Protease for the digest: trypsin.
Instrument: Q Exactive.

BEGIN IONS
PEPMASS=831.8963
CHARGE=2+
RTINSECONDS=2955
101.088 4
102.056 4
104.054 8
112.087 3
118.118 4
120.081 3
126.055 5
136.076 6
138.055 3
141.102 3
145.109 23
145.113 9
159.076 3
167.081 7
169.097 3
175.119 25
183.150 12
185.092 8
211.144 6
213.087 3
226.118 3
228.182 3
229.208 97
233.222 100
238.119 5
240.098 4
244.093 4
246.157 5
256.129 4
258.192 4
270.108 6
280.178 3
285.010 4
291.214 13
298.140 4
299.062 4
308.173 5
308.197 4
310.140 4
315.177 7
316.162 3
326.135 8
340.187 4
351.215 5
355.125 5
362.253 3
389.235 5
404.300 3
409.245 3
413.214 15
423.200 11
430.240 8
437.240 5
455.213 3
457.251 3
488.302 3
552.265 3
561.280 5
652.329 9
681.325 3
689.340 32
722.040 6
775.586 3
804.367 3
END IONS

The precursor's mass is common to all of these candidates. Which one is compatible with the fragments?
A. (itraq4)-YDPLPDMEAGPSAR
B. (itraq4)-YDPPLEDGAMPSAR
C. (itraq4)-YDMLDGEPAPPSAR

Answer: B, (itraq4)-YDPPLEDGAMPSAR. Matched b and y ions stand at 5 for A, 8 for B and 5 for C.

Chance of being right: 0.99
Peaks accounted for:
mz,ion
175.119,y1+
246.157,y2+
430.240,y4+
561.280,y5+
689.340,y7+
804.367,y8+
308.173,b1+
423.200,b2+
315.177,y3-H2O+
316.162,y3-NH3+
413.214,y4-NH3+
280.178,a1+
238.119,internal PSA-H2O
244.093,internal DGA
256.129,internal PSA
308.197,internal PPL
310.140,internal DPP
340.187,internal PLE
437.240,internal PPLE
455.213,internal PLED
552.265,internal PPLED
102.056,immonium E
104.054,immonium M
112.087,immonium R-NH3
136.076,immonium Y
145.109,tag ion